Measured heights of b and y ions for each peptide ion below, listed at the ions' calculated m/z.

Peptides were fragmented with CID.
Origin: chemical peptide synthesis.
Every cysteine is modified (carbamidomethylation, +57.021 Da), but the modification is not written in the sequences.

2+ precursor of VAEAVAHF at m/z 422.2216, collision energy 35
Ion at 166.086, int. 0.160 (y1+)
Ion at 171.113, int. 0.420 (b2+)
Ion at 237.129, int. 0.020 (y4++)
Ion at 272.648, int. 0.030 (y5++)
Ion at 300.155, int. 0.160 (b3+)
Ion at 303.145, int. 0.070 (y2+)
Ion at 337.169, int. 0.080 (y6++)
Ion at 339.682, int. 0.090 (b7++)
Ion at 371.193, int. 0.160 (b4+)
Ion at 372.687, int. 0.050 (y7++)
Ion at 374.182, int. 0.280 (y3+)
Ion at 470.261, int. 0.130 (b5+)
Ion at 473.251, int. 0.250 (y4+)
Ion at 541.298, int. 0.040 (b6+)
Ion at 544.288, int. 0.370 (y5+)
Ion at 673.330, int. 1.000 (y6+)
Ion at 678.357, int. 0.200 (b7+)
Ion at 744.367, int. 0.160 (y7+)

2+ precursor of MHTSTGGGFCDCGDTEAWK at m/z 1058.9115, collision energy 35
Ion at 333.192, int. 0.080 (y2+)
Ion at 370.154, int. 0.100 (b3+)
Ion at 404.229, int. 0.170 (y3+)
Ion at 457.186, int. 0.010 (b4+)
Ion at 533.272, int. 0.070 (y4+)
Ion at 541.216, int. 0.010 (y9++)
Ion at 558.234, int. 0.060 (b5+)
Ion at 615.255, int. 0.050 (b6+)
Ion at 634.320, int. 0.590 (y5+)
Ion at 672.277, int. 0.110 (b7+)
Ion at 729.298, int. 0.110 (b8+)
Ion at 742.255, int. 0.010 (b14++)
Ion at 749.346, int. 0.080 (y6+)
Ion at 780.298, int. 0.020 (y14++)
Ion at 792.779, int. 0.010 (b15++)
Ion at 806.368, int. 0.180 (y7+)
Ion at 830.822, int. 0.100 (y15++)
Ion at 857.301, int. 0.040 (b16++)
Ion at 874.338, int. 0.090 (y16++)
Ion at 876.367, int. 0.260 (b9+)
Ion at 892.819, int. 0.150 (b17++)
Ion at 924.862, int. 0.390 (y17++)
Ion at 966.399, int. 1.000 (y8+)
Ion at 985.859, int. 0.210 (b18++)
Ion at 993.391, int. 0.400 (y18++)
Ion at 1036.397, int. 0.250 (b10+)
Ion at 1081.426, int. 0.270 (y9+)
Ion at 1151.424, int. 0.790 (b11+)
Ion at 1241.456, int. 0.510 (y10+)
Ion at 1311.455, int. 0.130 (b12+)
Ion at 1368.477, int. 0.060 (b13+)
Ion at 1388.525, int. 0.240 (y11+)
Ion at 1445.546, int. 0.320 (y12+)
Ion at 1483.504, int. 0.680 (b14+)
Ion at 1502.568, int. 0.390 (y13+)
Ion at 1559.589, int. 0.800 (y14+)
Ion at 1584.551, int. 0.070 (b15+)
Ion at 1660.637, int. 0.380 (y15+)
Ion at 1713.594, int. 0.340 (b16+)
Ion at 1747.669, int. 0.960 (y16+)
Ion at 1784.631, int. 0.400 (b17+)
Ion at 1848.716, int. 0.870 (y17+)
Ion at 1970.710, int. 0.150 (b18+)

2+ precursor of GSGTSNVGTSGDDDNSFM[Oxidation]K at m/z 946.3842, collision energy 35
Ion at 294.148, int. 0.020 (y2+)
Ion at 441.217, int. 0.030 (y3+)
Ion at 528.249, int. 0.030 (y4+)
Ion at 603.273, int. 0.070 (b7+)
Ion at 642.292, int. 0.100 (y5+)
Ion at 660.295, int. 0.010 (b8+)
Ion at 751.807, int. 0.010 (y14++)
Ion at 757.319, int. 0.080 (y6+)
Ion at 761.342, int. 0.030 (b9+)
Ion at 795.323, int. 0.050 (y15++)
Ion at 845.847, int. 0.020 (y16++)
Ion at 848.374, int. 0.030 (b10+)
Ion at 872.345, int. 0.090 (y7+)
Ion at 874.357, int. 0.060 (y17++)
Ion at 905.396, int. 0.080 (b11+)
Ion at 987.372, int. 0.040 (y8+)
Ion at 1020.423, int. 0.050 (b12+)
Ion at 1044.394, int. 0.210 (y9+)
Ion at 1131.426, int. 0.310 (y10+)
Ion at 1135.450, int. 0.050 (b13+)
Ion at 1232.474, int. 0.170 (y11+)
Ion at 1250.477, int. 0.060 (b14+)
Ion at 1289.495, int. 1.000 (y12+)
Ion at 1364.520, int. 0.020 (b15+)
Ion at 1388.563, int. 0.170 (y13+)
Ion at 1451.552, int. 0.020 (b16+)
Ion at 1502.606, int. 0.060 (y14+)
Ion at 1589.638, int. 0.030 (y15+)
Ion at 1598.620, int. 0.020 (b17+)
Ion at 1745.656, int. 0.020 (b18+)

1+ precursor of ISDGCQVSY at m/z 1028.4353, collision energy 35
Ion at 496.240, int. 0.050 (y4+)
Ion at 533.202, int. 0.030 (b5+)
Ion at 656.271, int. 0.030 (y5+)
Ion at 661.261, int. 0.180 (b6+)
Ion at 713.292, int. 0.050 (y6+)
Ion at 760.329, int. 1.000 (b7+)
Ion at 828.319, int. 0.070 (y7+)
Ion at 847.361, int. 0.310 (b8+)
Ion at 915.351, int. 0.040 (y8+)

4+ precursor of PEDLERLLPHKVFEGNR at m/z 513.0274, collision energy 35
Ion at 175.119, int. 0.020 (y1+)
Ion at 227.103, int. 0.050 (b2+)
Ion at 329.510, int. 0.030 (y8+++)
Ion at 342.130, int. 0.050 (b3+)
Ion at 346.183, int. 0.090 (y3+)
Ion at 361.861, int. 0.040 (y9+++)
Ion at 370.682, int. 0.060 (b6++)
Ion at 399.556, int. 0.010 (y10+++)
Ion at 400.884, int. 0.020 (b10+++)
Ion at 425.233, int. 0.250 (y7++)
Ion at 427.224, int. 0.080 (b7++)
Ion at 437.251, int. 0.030 (y11+++)
Ion at 443.582, int. 1.000 (b11+++)
Ion at 455.214, int. 0.020 (b4+)
Ion at 475.226, int. 0.160 (y4+)
Ion at 476.605, int. 0.480 (b12+++)
Ion at 483.766, int. 0.130 (b8++)
Ion at 489.284, int. 0.070 (y12+++)
Ion at 493.762, int. 0.090 (y8++)
Ion at 525.628, int. 0.070 (b13+++)
Ion at 532.293, int. 0.080 (b9++)
Ion at 542.288, int. 0.270 (y9++)
Ion at 568.642, int. 0.100 (b14+++)
Ion at 569.993, int. 0.080 (y14+++)
Ion at 584.256, int. 0.030 (b5+)
Ion at 598.830, int. 0.020 (y10++)
Ion at 600.822, int. 0.260 (b10++)
Ion at 608.336, int. 0.220 (y15+++)
Ion at 622.294, int. 0.540 (y5+)
Ion at 625.664, int. 0.070 (b16+++)
Ion at 651.350, int. 0.760 (y16+++)
Ion at 655.372, int. 0.170 (y11++)
Ion at 664.870, int. 0.100 (b11++)
Ion at 714.404, int. 0.030 (b12++)
Ion at 721.363, int. 0.380 (y6+)
Ion at 740.357, int. 0.060 (b6+)
Ion at 849.458, int. 0.040 (y7+)
Ion at 853.441, int. 0.020 (b7+)
Ion at 854.486, int. 0.020 (y14++)
Ion at 966.525, int. 0.070 (b8+)

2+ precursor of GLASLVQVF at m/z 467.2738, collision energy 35
Ion at 166.086, int. 0.520 (y1+)
Ion at 171.113, int. 0.030 (b2+)
Ion at 242.150, int. 0.050 (b3+)
Ion at 265.155, int. 0.250 (y2+)
Ion at 329.182, int. 0.110 (b4+)
Ion at 393.213, int. 0.940 (y3+)
Ion at 442.266, int. 0.360 (b5+)
Ion at 492.282, int. 0.430 (y4+)
Ion at 541.334, int. 1.000 (b6+)
Ion at 605.366, int. 0.110 (y5+)
Ion at 669.393, int. 0.240 (b7+)
Ion at 692.398, int. 0.070 (y6+)
Ion at 763.435, int. 0.060 (y7+)
Ion at 768.461, int. 0.780 (b8+)

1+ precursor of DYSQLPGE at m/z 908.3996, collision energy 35
Ion at 279.098, int. 0.010 (b2+)
Ion at 302.135, int. 0.040 (y3+)
Ion at 415.219, int. 0.050 (y4+)
Ion at 494.188, int. 0.050 (b4+)
Ion at 543.277, int. 0.010 (y5+)
Ion at 607.272, int. 1.000 (b5+)
Ion at 630.309, int. 0.020 (y6+)
Ion at 704.325, int. 0.030 (b6+)
Ion at 761.346, int. 0.060 (b7+)
Ion at 793.373, int. 0.010 (y7+)

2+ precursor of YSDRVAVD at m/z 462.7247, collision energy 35
Ion at 134.045, int. 0.020 (y1+)
Ion at 233.113, int. 0.110 (y2+)
Ion at 251.103, int. 0.030 (b2+)
Ion at 304.150, int. 0.020 (y3+)
Ion at 337.677, int. 0.010 (y6++)
Ion at 346.672, int. 0.070 (b6++)
Ion at 366.130, int. 0.010 (b3+)
Ion at 381.193, int. 0.010 (y7++)
Ion at 396.206, int. 1.000 (b7++)
Ion at 403.219, int. 0.020 (y4+)
Ion at 522.231, int. 0.030 (b4+)
Ion at 559.320, int. 0.020 (y5+)
Ion at 621.299, int. 0.090 (b5+)
Ion at 674.347, int. 0.070 (y6+)
Ion at 692.336, int. 0.300 (b6+)
Ion at 761.379, int. 0.030 (y7+)
Ion at 791.405, int. 0.260 (b7+)

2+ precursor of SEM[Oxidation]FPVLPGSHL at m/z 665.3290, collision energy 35
Ion at 364.117, int. 0.100 (b3+)
Ion at 410.240, int. 0.020 (y8++)
Ion at 413.214, int. 0.040 (y4+)
Ion at 510.267, int. 0.430 (y5+)
Ion at 511.186, int. 0.220 (b4+)
Ion at 557.292, int. 0.150 (y10++)
Ion at 599.782, int. 1.000 (b11++)
Ion at 608.238, int. 0.040 (b5+)
Ion at 621.813, int. 0.010 (y11++)
Ion at 623.351, int. 0.120 (y6+)
Ion at 707.307, int. 0.050 (b6+)
Ion at 722.420, int. 0.020 (y7+)
Ion at 819.472, int. 0.420 (y8+)
Ion at 820.391, int. 0.390 (b7+)
Ion at 917.444, int. 0.020 (b8+)
Ion at 966.541, int. 0.100 (y9+)

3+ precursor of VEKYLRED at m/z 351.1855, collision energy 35
Ion at 134.045, int. 0.011 (y1+)
Ion at 229.118, int. 0.065 (b2+)
Ion at 260.642, int. 0.011 (b4++)
Ion at 317.184, int. 0.021 (b5++)
Ion at 395.235, int. 0.043 (b6++)
Ion at 412.219, int. 0.355 (y6++)
Ion at 419.188, int. 0.129 (y3+)
Ion at 459.756, int. 0.086 (b7++)
Ion at 476.740, int. 1.000 (y7++)
Ion at 532.273, int. 0.054 (y4+)
Ion at 695.336, int. 0.086 (y5+)